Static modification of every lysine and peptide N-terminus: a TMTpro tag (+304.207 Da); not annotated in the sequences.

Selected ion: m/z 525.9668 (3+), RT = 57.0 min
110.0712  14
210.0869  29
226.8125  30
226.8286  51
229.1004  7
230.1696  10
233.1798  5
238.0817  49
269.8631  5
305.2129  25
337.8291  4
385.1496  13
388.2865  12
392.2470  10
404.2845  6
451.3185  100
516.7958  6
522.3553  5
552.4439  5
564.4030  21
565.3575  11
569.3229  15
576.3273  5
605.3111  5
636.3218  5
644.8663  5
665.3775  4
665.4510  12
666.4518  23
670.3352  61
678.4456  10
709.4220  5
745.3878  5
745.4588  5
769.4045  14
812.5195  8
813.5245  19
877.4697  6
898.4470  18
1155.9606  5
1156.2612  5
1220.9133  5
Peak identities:
451.3185	y1
564.4030	y2
678.4456	y3
392.2470	b1
670.3352	b3
769.4045	b4
898.4470	b5
305.2129	whole tag
Top hit: SYDVENIK, near certain
Mass error: -1.0 ppm
Intensity explained: 39%
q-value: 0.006
Organism: Bdellovibrio bacteriovorus

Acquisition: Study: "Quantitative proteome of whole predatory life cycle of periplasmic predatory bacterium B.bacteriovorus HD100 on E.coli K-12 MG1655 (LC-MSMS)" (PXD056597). The sample under study is from Bdellovibrio bacteriovorus HD100. Conditions of this sample: strain: HD100 and K-12 MG1655; material: cell pellet; genotype: wild type; medium: Ca/HEPES buffer. Protease used: trypsin. Data acquired on Orbitrap Fusion Lumos.